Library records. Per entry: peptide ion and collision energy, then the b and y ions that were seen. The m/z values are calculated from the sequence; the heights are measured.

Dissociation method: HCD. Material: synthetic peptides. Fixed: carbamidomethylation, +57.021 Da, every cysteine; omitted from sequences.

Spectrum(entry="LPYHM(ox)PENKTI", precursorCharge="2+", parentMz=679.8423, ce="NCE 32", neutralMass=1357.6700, peaks=[(132.102, 20, "y1"), (211.144, 70, "b2"), (233.150, 69, "y2"), (361.245, 20, "y3"), (442.702, 14, "b7^2"), (493.242, 18, "y8^2"), (511.266, 59, "b4"), (563.771, 45, "b9^2"), (574.774, 18, "y9^2"), (614.295, 89, "b10^2"), (623.300, 69, "y10^2"), (658.302, 100, "b5"), (701.383, 79, "y6"), (848.418, 19, "y7"), (884.397, 24, "b7"), (985.477, 21, "y8"), (998.440, 47, "b8"), (1148.541, 20, "y9"), (1245.593, 15, "y10")])

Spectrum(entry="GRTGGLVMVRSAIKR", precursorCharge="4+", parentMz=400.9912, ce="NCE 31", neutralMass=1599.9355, peaks=[(175.119, 14, "y1"), (271.656, 1, "b6^2"), (303.214, 2, "y2"), (320.864, 4, "y8^3"), (353.887, 3, "y9^3"), (365.738, 2, "y6^2"), (372.199, 1, "b4"), (415.272, 25, "y7^2"), (429.220, 28, "b5"), (463.278, 1, "y13^3"), (480.792, 100, "y8^2"), (515.312, 4, "y14^3"), (530.326, 38, "y9^2"), (542.305, 31, "b6"), (574.367, 2, "y5"), (641.373, 3, "b7")])

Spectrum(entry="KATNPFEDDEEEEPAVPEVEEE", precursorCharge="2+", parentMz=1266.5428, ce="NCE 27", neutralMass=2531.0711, peaks=[(148.060, 2, "y1"), (277.103, 2, "y2"), (406.146, 2, "y3"), (415.230, 1, "b4"), (505.214, 3, "y4"), (731.309, 100, "y6"), (767.813, 2, "b13^2"), (788.394, 3, "b7"), (816.339, 1, "b14^2"), (830.378, 4, "y7"), (851.858, 5, "b15^2"), (901.392, 5, "b16^2"), (903.421, 2, "b8"), (998.468, 14, "y9"), (1018.448, 1, "b9"), (1127.510, 1, "y10"), (1147.490, 1, "b10"), (1193.016, 1, "b21^2"), (1405.575, 2, "b12"), (1534.618, 4, "b13")])

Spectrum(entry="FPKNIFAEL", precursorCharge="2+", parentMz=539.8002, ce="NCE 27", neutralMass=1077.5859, peaks=[(132.102, 53, "y1"), (244.137, 6, "b4^2"), (245.128, 6, "b2"), (261.145, 18, "y2"), (332.182, 9, "y3"), (373.223, 7, "b3"), (374.213, 5, "b6^2"), (409.732, 13, "b7^2"), (466.266, 23, "y8^2"), (474.253, 36, "b8^2"), (479.250, 4, "y4"), (487.266, 4, "b4"), (600.350, 34, "b5"), (706.377, 1, "y6"), (747.419, 56, "b6"), (818.456, 100, "b7"), (834.472, 16, "y7"), (931.525, 17, "y8"), (947.499, 74, "b8")])

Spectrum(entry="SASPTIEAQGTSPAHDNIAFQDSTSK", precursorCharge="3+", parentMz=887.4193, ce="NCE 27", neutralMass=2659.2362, peaks=[(147.113, 3, "y1"), (159.076, 35, "b2"), (234.145, 5, "y2"), (246.108, 27, "b3"), (335.193, 3, "y3"), (343.161, 3, "b4"), (422.225, 16, "y4"), (444.209, 8, "b5"), (537.251, 8, "y5"), (557.293, 11, "b6"), (665.310, 8, "y6"), (681.818, 11, "y12^2"), (686.336, 6, "b7"), (757.373, 5, "b8"), (765.863, 26, "y14^2"), (809.379, 21, "y15^2"), (812.378, 13, "y7"), (859.903, 11, "y16^2"), (883.416, 24, "y8"), (885.431, 6, "b9"), (888.413, 71, "y17^2"), (889.421, 24, "b18^2"), (952.443, 24, "y18^2"), (987.961, 76, "y19^2"), (996.500, 3, "y9"), (1043.500, 19, "b11"), (1052.483, 100, "y20^2"), (1109.025, 37, "y21^2"), (1110.543, 13, "y10"), (1159.548, 24, "y22^2"), (1208.075, 53, "y23^2"), (1225.570, 8, "y11"), (1251.591, 13, "y24^2"), (1362.628, 3, "y12"), (1530.718, 8, "y14"), (1617.750, 2, "y15")])

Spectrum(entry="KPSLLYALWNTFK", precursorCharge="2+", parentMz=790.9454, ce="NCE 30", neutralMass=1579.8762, peaks=[(147.113, 37, "y1"), (226.155, 50, "b2"), (294.181, 27, "y2"), (395.229, 20, "y3"), (426.271, 23, "b4"), (509.272, 27, "y4"), (539.355, 30, "b5"), (695.351, 47, "y5"), (702.419, 33, "b6"), (726.898, 20, "y12^2"), (808.435, 47, "y6"), (879.472, 37, "y7"), (886.540, 40, "b8"), (1042.536, 100, "y8"), (1072.619, 20, "b9"), (1155.620, 47, "y9"), (1268.704, 20, "y10"), (1355.736, 57, "y11"), (1452.789, 70, "y12")])

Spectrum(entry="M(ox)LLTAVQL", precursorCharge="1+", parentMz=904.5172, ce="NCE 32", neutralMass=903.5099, peaks=[(260.160, 21, "y2"), (261.127, 80, "b2"), (359.229, 9, "y3"), (374.211, 100, "b3"), (475.258, 33, "b4"), (531.314, 6, "y5"), (546.296, 39, "b5"), (644.398, 3, "y6"), (645.364, 21, "b6"), (773.423, 4, "b7")])

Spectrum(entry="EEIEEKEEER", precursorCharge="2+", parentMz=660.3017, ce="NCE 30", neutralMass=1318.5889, peaks=[(175.119, 31, "y1"), (259.092, 79, "b2"), (304.162, 20, "y2"), (345.674, 4, "y5^2"), (372.177, 21, "b3"), (410.196, 11, "y6^2"), (433.204, 20, "y3"), (474.717, 19, "y7^2"), (501.219, 8, "b4"), (531.259, 100, "y8^2"), (562.247, 48, "y4"), (595.780, 29, "y9^2"), (630.262, 6, "b5"), (690.342, 54, "y5"), (758.357, 1, "b6"), (819.384, 71, "y6"), (887.399, 7, "b7"), (948.427, 89, "y7"), (1016.442, 4, "b8"), (1061.511, 36, "y8"), (1145.484, 6, "b9")])